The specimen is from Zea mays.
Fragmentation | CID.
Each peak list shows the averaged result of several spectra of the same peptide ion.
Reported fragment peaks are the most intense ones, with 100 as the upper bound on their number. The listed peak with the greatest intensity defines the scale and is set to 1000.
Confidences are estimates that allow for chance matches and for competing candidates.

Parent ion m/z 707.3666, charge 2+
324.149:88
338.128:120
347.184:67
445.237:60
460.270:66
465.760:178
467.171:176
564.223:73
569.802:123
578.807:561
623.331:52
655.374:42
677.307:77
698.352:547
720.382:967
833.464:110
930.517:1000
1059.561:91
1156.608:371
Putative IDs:
1. QEPEPLPYLAEK (confidence 99%)
Cleavages seen: 8 of 11
Fragment assignments: y(8) = 930.517 | y(6) = 720.382 | y(10)^2 = 578.807 | precursor-18^2 = 698.352 | y(10) = 1156.608 | y(8)^2 = 465.760 | b(4)-17 = 467.171 | y(10)-18^2 = 569.802 | b(3)-17 = 338.128 | y(7) = 833.464 | y(9) = 1059.561 | int(PEP) = 324.149 | b(6)-17 = 677.307 | b(5)-17 = 564.223 | y(3) = 347.184 | y(4) = 460.270 | int(PYLA) = 445.237 | y(5) = 623.331 | int(PLPYLA) = 655.374